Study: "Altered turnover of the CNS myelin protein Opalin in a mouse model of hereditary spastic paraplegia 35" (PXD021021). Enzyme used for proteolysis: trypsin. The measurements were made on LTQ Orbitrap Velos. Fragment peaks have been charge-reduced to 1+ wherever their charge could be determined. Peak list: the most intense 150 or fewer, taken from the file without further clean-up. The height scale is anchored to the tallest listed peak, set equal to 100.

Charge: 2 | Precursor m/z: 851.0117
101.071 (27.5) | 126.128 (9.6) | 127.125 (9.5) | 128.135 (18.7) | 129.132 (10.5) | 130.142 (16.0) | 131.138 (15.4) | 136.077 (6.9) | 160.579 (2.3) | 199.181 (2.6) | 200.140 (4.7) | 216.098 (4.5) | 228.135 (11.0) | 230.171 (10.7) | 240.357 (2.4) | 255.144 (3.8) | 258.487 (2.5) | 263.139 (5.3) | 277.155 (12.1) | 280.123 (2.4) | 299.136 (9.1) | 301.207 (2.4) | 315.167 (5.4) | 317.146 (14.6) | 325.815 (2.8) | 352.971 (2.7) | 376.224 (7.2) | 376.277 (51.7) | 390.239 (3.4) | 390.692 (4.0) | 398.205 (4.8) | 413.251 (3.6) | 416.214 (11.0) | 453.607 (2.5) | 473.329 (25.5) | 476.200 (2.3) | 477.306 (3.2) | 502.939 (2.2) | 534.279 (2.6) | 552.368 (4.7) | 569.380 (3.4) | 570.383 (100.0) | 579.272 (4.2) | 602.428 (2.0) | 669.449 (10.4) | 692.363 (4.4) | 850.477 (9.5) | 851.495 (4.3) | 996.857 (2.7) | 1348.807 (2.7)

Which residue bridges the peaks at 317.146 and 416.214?
That is a gap of 99.068, so it matches valine (V) (residue mass 99.068).

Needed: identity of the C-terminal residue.
It is lysine (K).

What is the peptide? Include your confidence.
TSQVYLIVQVPPK(+229.16)
How sure: 0.99
Next best: none found

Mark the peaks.
101.071: imm. Q; 126.128: reporter ion; 127.125: reporter ion; 128.135: reporter ion; 129.132: reporter ion; 130.142: reporter ion; 131.138: reporter ion; 136.077: imm. Y; 200.140: internal QV-CO; 216.098: internal SQ; 228.135: internal QV; 230.171: tag ion; 263.139: internal VY; 277.155: internal YL; 299.136: b3-H2O+; 315.167: internal SQV; 317.146: b3+; 376.224: internal VYL; 376.277: y1+; 390.239: internal YLI; 398.205: b4-H2O+; 416.214: b4+; 473.329: y2+; 552.368: y3-H2O+; 570.383: y3+; 579.272: b5+; 669.449: y4+; 692.363: b6+

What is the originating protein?
Limbic system-associated membrane protein (Lsamp, Q8BLK3), residues 121 to 133.